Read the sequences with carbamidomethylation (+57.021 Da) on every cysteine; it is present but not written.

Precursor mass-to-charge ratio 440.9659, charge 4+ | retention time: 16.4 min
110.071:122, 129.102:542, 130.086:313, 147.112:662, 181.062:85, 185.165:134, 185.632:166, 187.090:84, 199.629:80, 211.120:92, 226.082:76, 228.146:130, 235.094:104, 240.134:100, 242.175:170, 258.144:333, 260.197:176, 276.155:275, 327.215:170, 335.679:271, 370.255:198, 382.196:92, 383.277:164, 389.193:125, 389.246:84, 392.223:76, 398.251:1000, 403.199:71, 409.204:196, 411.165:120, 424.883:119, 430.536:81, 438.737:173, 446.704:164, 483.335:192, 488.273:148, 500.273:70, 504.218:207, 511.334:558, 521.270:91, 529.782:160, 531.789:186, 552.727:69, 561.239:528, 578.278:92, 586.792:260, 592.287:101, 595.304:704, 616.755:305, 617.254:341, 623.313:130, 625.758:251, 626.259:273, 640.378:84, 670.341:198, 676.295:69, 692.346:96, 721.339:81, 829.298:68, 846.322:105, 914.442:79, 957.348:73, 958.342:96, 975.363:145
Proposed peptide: ARVALENDDRSEEEK
ID confidence: 0.99
Formula: C70H117N23O30 | Matched intensity: 54% | Cleavages seen: 10 of 14 | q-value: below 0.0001 | Observed mass: 1759.834 Da
Ion assignments: y1-H2O (129.102), y1-NH3 (130.086), y1 (147.112), b4²⁺ (199.629), b2-NH3 (211.120), b2 (228.146), y2-H2O (258.144), y2 (276.155), b3 (327.215), a4 (370.255), y6²⁺ (389.193), b4 (398.251), y7²⁺ (446.704), y8²⁺ (504.218), b5 (511.334), y9-NH3²⁺ (552.727), y9²⁺ (561.239), y10-H2O²⁺ (616.755), y10-H2O²⁺ M+1 (617.254), y10²⁺ (625.758), y10²⁺ M+1 (626.259), b6 (640.378)

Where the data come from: Species listed for the study: Homo sapiens and Mus musculus. Conditions of this sample: strain: C57BL/6; material: cerebellum; genotype: wild type; extract: whole tissue lysate (8 M urea); method: Orbitrap Exploris 480. The sample was digested using trypsin. How were the ions fragmented? By HCD.